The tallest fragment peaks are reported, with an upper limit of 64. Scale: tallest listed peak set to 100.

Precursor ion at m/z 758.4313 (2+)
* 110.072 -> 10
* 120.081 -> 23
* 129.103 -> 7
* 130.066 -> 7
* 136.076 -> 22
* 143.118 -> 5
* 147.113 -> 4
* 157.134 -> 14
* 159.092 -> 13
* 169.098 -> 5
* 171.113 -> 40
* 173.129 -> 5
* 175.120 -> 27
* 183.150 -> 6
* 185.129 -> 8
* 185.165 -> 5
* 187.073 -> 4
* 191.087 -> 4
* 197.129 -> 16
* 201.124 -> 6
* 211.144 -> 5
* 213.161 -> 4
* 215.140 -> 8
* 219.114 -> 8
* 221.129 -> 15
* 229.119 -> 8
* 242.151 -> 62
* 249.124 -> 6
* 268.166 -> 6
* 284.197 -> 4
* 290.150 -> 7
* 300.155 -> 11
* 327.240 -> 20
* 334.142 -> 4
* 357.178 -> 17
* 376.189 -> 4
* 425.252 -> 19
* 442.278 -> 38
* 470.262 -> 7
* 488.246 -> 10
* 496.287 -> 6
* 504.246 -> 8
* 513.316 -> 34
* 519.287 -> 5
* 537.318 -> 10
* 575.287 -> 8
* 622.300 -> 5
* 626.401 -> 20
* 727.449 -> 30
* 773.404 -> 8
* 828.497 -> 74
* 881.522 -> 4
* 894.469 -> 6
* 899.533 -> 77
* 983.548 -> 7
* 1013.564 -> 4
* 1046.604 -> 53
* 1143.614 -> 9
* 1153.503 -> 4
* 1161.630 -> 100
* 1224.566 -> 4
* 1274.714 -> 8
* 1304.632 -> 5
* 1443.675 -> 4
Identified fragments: [(120.08, "immonium F"), (143.12, "a(2)+"), (157.13, "AI-CO internal"), (169.10, "AP internal"), (171.11, "b(2)+"), (175.12, "y(1)+"), (185.13, "AI internal"), (197.13, "TI-H2O internal"), (201.12, "ID-CO internal"), (215.14, "TI internal"), (219.11, "FA internal"), (229.12, "ID internal"), (242.15, "b(3)+"), (268.17, "PGL internal"), (300.16, "AID internal"), (334.14, "DFA internal"), (357.18, "GAID internal"), (376.19, "IDF internal"), (425.25, "y(4)-NH3+"), (442.28, "y(4)+"), (470.26, "b(5)+"), (496.29, "y(5)-NH3+"), (513.32, "y(5)+"), (626.40, "y(6)+"), (727.45, "y(7)+"), (828.50, "y(8)+"), (881.52, "y(9)-H2O+"), (899.53, "y(9)+"), (1046.60, "y(10)+"), (1143.61, "y(11)-H2O+"), (1161.63, "y(11)+"), (1274.71, "y(12)+")]
Candidate: LGAIDFATTIAPGLR (99%)
Modified residues: none
Calculated monoisotopic mass: 1514.8457 Da
Precursor error: +1.6 ppm
Matched intensity: 76%
Bond coverage: 11 of 14
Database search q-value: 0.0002
Protein match: Arsenical pump-driving ATPase (arsA1, A0ABY3Z184)
Location: 102-116
Protein's organism: Streptomyces rimosus
Neutral mass: 1514.848 Da
Order not shown by the fragments: L1-G2, P12-L14

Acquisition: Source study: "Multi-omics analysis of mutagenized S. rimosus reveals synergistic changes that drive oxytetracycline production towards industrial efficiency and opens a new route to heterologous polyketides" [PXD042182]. Taxon: Streptomyces rimosus subsp. rimosus. The sample: material: cells. The peptides come from proteins digested with trypsin. Spectrometer: Q Exactive HF. Multiply charged fragments may be listed at their singly charged m/z, since the data were charge-deconvoluted.